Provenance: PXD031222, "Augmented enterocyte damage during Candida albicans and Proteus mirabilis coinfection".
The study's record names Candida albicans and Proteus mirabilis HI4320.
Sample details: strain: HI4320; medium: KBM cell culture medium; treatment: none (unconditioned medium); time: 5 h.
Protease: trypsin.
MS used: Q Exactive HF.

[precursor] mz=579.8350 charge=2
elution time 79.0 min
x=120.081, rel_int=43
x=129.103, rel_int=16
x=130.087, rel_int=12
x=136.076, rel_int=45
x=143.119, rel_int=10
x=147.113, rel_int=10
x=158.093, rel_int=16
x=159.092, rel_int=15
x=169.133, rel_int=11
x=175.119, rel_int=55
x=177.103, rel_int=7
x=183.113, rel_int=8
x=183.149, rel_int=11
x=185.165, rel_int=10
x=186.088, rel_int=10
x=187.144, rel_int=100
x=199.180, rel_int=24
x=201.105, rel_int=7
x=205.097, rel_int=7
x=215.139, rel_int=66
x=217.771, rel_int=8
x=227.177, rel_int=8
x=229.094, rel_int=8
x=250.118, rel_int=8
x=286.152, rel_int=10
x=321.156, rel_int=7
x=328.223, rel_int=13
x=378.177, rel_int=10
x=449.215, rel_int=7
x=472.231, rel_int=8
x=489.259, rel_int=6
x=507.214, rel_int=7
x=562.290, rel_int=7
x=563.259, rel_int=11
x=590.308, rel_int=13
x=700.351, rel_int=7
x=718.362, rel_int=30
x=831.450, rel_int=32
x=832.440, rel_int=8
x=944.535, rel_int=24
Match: TLLIQTWQR
How sure: 99%
Alternatives: -
Monoisotopic mass: 1157.6557 Da; Error: -0.2 ppm; Matched intensity: 60%; Backbone bonds with an ion: 6 of 8; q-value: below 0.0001; Organism: Proteus mirabilis; Observed mass: 1157.655 Da
Annotated peaks: y1 (175.119); y3 (489.259); y4 (590.308); y5 (718.362); y6 (831.450); y7 (944.535); b2 (215.139); b3 (328.223); y1-NH3 (158.093); y2-NH3 (286.152); y3-NH3 (472.231); y5-H2O (700.351); a2 (187.144); LL-CO internal (199.180); LL internal (227.177); immonium W (159.092)